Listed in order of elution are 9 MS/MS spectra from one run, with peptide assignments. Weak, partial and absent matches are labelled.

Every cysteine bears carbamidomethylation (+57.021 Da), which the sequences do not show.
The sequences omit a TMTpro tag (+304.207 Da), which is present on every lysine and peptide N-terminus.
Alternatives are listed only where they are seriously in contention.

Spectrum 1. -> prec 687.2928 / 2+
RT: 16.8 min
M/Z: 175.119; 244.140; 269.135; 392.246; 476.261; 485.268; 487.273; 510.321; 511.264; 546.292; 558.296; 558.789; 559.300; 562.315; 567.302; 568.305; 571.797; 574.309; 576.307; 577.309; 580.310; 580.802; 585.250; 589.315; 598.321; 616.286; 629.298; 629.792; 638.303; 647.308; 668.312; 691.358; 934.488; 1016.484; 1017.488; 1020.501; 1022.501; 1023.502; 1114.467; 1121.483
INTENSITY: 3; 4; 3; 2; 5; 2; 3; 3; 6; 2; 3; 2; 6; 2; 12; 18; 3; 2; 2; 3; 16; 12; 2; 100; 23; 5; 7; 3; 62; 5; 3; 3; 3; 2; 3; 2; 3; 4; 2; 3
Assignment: STS[+79.9663]ESRS[+79.9663]R
P(correct): 50%
Other contenders: ST[+79.9663]SESRS[+79.9663]R, 40%; S[+79.9663]TSESRS[+79.9663]R, 5%
Same sequence; the site is what is uncertain.
Protein's organism: Homo sapiens
Peak assignments (first sequence): 175.119 y1, 244.140 y2-H3PO4, 392.246 b1, 487.273 y4-H3PO4, 562.315 b3-H3PO4, 585.250 y4, 638.303 precursor-H3PO4²⁺, 691.358 b4-H3PO4, 934.488 b6-H3PO4

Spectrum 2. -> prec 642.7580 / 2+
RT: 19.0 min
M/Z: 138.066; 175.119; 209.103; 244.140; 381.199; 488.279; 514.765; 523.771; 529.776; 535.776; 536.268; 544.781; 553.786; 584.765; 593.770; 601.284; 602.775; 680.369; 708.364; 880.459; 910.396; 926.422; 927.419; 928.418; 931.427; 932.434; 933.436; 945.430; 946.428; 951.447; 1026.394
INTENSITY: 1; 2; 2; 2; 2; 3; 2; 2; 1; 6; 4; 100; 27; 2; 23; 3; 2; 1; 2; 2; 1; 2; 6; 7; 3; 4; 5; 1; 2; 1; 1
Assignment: GGS[+79.9663]GYHS[+79.9663]R
P(correct): 99%
Other contenders: none found
Molecular formula: C41[13C]7H76N14[15N]2O21P2
Intensity explained: 17%
Bonds covered: 1 of 7
Protein's organism: Homo sapiens
Order taken from the database: G1-S7
Peak assignments: 175.119 y1, 244.140 y2-H3PO4, 381.199 y3-H3PO4, 488.279 b3-H3PO4, 593.770 precursor-H3PO4²⁺, 601.284 y5-H3PO4, 708.364 b5-H3PO4

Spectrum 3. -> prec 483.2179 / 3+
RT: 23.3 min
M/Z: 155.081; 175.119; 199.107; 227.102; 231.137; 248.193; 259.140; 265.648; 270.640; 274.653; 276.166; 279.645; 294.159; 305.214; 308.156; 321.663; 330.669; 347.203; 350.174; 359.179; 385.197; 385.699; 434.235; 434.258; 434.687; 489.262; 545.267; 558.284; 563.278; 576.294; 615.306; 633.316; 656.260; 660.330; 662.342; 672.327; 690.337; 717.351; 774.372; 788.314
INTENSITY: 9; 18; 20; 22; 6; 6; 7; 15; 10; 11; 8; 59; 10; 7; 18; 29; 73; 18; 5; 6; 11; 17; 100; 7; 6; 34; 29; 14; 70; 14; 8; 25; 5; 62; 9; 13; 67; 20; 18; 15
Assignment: S[+79.9663]DSGGPESATR
P(correct): 90%
Other contenders: SDS[+79.9663]GGPESATR, 5%
Same sequence; the site is what is uncertain.
Molecular formula: C48[13C]7H92N15[15N]2O26P
Intensity explained: 76%
Bonds covered: 8 of 10
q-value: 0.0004
Protein's organism: Homo sapiens
Order taken from the database: S1-S3
Peak assignments (first sequence): 155.081 GP internal, 175.119 y1, 199.107 PE-CO internal, 227.102 PE internal, 259.140 y2-NH3, 276.166 y2, 305.214 cleaved tag, 321.663 y6-H2O²⁺, 330.669 y6²⁺, 347.203 y3, 350.174 y7-H2O²⁺, 359.179 y7²⁺, 434.235 y4, 489.262 b2-H3PO4, 545.267 y5-H2O, 563.278 y5, 576.294 b3-H3PO4, 633.316 b4-H3PO4, 656.260 b3-H2O, 660.330 y6, 690.337 b5-H3PO4, 717.351 y7, 774.372 y8, 788.314 b5

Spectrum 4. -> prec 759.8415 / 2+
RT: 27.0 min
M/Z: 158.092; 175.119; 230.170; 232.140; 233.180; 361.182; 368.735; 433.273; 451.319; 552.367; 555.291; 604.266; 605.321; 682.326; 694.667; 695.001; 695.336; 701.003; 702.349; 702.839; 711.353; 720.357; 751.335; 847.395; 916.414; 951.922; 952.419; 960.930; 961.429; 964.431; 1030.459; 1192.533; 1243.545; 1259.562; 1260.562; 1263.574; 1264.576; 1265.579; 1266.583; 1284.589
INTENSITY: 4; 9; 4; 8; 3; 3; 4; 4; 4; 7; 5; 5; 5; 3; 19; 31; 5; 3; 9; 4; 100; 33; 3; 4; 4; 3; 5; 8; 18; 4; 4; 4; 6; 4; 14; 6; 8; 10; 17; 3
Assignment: S[+79.9663]NSLENEEGR
P(correct): 60%
Other contenders: SNS[+79.9663]LENEEGR, 25%
Same sequence; the site is what is uncertain.
Protein's organism: Homo sapiens
Peak assignments (first sequence): 158.092 y1-NH3, 175.119 y1, 232.140 y2, 361.182 y3, 604.266 y5, 751.335 precursor-NH3²⁺, 916.414 y8-NH3, 1030.459 y9-NH3

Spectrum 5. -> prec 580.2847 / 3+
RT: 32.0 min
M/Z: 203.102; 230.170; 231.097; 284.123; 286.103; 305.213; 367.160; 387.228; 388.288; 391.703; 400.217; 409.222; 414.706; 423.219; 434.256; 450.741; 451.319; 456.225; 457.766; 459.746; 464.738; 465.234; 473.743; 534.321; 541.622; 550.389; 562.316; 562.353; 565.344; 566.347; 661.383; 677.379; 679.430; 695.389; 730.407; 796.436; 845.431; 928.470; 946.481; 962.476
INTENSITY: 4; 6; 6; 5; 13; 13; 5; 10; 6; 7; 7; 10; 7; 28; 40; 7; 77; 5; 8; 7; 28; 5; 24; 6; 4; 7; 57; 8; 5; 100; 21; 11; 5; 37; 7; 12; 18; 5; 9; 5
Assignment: EQVS[+79.9663]DTEDK
P(correct): 99%
Other contenders: none found
Molecular formula: C57[13C]14H118N13[15N]4O30P
Intensity explained: 65%
Bonds covered: 7 of 8
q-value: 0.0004
Protein's organism: Homo sapiens
Order taken from the database: S4-D5
Peak assignments: 203.102 TE-CO internal, 231.097 TE internal, 305.213 cleaved tag, 434.256 b1, 451.319 y1, 534.321 a2, 562.316 b2, 566.347 y2, 661.383 b3, 677.379 y3-H2O, 695.389 y3, 730.407 b4-H3PO4, 796.436 y4, 845.431 b5-H3PO4, 946.481 b6-H3PO4

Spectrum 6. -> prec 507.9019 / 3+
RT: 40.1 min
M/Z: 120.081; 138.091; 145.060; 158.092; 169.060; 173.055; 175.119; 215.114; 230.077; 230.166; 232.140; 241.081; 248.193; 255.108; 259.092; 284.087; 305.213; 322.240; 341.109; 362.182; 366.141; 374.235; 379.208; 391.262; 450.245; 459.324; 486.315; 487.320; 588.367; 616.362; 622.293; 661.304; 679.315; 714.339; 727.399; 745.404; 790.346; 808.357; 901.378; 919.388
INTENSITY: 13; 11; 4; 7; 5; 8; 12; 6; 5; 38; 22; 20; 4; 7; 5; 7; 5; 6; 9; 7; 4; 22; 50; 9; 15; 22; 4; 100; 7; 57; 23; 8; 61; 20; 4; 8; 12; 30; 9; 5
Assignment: S[+79.9663]IEEGDGAFGR
P(correct): 99%
Other contenders: none found
Molecular formula: C55[13C]7H98N15[15N]2O25P
Intensity explained: 75%
Bonds covered: 7 of 10
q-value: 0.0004
Protein's organism: Homo sapiens
Order taken from the database: S1-E3, D6-G7
Peak assignments: 120.081 imm. F, 145.060 GD-CO internal, 158.092 y1-NH3, 173.055 GD internal, 175.119 y1, 215.114 y2-NH3, 230.077 GDG internal, 232.140 y2, 241.081 EE-H2O internal, 259.092 EE internal, 305.213 cleaved tag, 362.182 y3-NH3, 379.208 y3, 450.245 y4, 487.320 b2-H3PO4, 616.362 b3-H3PO4, 622.293 y6, 661.304 y7-H2O, 679.315 y7, 714.339 b3, 745.404 b4-H3PO4, 790.346 y8-H2O, 808.357 y8, 919.388 y9-H2O

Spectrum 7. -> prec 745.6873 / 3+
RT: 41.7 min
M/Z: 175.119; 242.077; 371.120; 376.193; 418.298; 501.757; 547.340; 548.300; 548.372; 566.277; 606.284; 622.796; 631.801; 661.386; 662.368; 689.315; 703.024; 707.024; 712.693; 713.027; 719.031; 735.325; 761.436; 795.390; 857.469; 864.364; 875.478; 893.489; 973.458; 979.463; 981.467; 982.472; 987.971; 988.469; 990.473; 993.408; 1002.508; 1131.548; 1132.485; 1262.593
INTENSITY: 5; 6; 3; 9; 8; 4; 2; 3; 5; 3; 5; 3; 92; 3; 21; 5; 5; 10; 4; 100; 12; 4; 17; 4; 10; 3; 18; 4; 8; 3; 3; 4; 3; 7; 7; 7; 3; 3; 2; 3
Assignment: SSS[+79.9663]LVDIREEETEGGSR
P(correct): 35%
Other contenders: S[+79.9663]SSLVDIREEETEGGSR, 35%; SS[+79.9663]SLVDIREEETEGGSR, 25%
Same sequence; the site is what is uncertain.
Protein's organism: Homo sapiens
Peak assignments (first sequence): 175.119 y1, 376.193 y4, 548.300 b3-H3PO4, 606.284 y6, 622.796 y11-H2O²⁺, 631.801 y11²⁺, 661.386 b4-H3PO4, 689.315 y12²⁺, 713.027 precursor-H3PO4³⁺, 735.325 y7, 795.390 y14²⁺, 864.364 y8, 875.478 b6-H3PO4, 973.458 b6, 993.408 y9, 1132.485 y10-NH3, 1262.593 y11

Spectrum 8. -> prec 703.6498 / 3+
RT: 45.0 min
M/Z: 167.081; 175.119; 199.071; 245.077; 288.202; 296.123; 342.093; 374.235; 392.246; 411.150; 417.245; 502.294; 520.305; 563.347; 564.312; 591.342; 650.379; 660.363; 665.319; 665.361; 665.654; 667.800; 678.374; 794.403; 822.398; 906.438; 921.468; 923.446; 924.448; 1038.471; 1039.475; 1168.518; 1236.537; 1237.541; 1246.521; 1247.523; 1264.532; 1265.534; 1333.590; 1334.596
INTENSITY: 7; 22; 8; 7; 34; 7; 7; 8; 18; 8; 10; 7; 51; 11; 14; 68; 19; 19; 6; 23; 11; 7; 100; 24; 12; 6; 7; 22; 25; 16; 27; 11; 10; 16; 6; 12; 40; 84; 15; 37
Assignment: SQASPS[+79.9663]EDEETFELR
P(correct): 98%
Other contenders: none found
Molecular formula: C79[13C]7H135N20[15N]2O37P
Intensity explained: 61%
Bonds covered: 12 of 14
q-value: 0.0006
Protein's organism: Homo sapiens
Order taken from the database: P5-E7
Peak assignments: 175.119 y1, 245.077 ED internal, 288.202 y2, 392.246 b1, 417.245 y3, 502.294 b2-H2O, 520.305 b2, 563.347 a3, 564.312 y4, 591.342 b3, 650.379 a4, 660.363 b4-H2O, 665.361 y5, 678.374 b4, 794.403 y6, 923.446 y7, 924.448 y7 M+1, 1038.471 y8, 1236.537 y10-H3PO4, 1333.590 y11-H3PO4

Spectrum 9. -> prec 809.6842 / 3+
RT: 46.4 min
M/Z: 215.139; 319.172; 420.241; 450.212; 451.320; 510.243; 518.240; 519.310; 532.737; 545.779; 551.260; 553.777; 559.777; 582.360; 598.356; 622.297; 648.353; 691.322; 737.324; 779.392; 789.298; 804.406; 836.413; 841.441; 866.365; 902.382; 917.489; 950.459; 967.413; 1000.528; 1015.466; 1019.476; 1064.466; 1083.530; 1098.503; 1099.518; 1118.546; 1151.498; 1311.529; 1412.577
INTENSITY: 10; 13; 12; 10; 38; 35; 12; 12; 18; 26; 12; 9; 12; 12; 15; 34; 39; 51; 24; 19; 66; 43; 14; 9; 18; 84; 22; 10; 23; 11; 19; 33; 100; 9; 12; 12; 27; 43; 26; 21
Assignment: SDS[+79.9663]DLLTCSPTEDATMGSR
P(correct): 65%
Other contenders: S[+79.9663]DSDLLTCSPTEDATMGSR, 35%
Same sequence; the site is what is uncertain.
Protein's organism: Homo sapiens
Peak assignments (first sequence): 215.139 LT internal, 319.172 y3, 450.212 y4, 532.737 y10²⁺, 551.260 y5, 622.297 y6, 691.322 b4-H3PO4, 737.324 y7, 789.298 b4, 804.406 b5-H3PO4, 866.365 y8, 902.382 b5, 917.489 b6-H3PO4, 967.413 y9, 1015.466 b6, 1064.466 y10, 1098.503 b7-H2O, 1151.498 y11, 1311.529 y12, 1412.577 y13

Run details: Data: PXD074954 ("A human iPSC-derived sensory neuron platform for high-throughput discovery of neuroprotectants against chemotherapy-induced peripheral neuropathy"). The specimen is from Homo sapiens. Experimental condition: run type: fraction series; extract: Fe-NTA phosphopeptide enrichment; fraction: 17. Protease used: trypsin. Tandem mass spectra were obtained on Orbitrap Ascend by means of HCD fragmentation.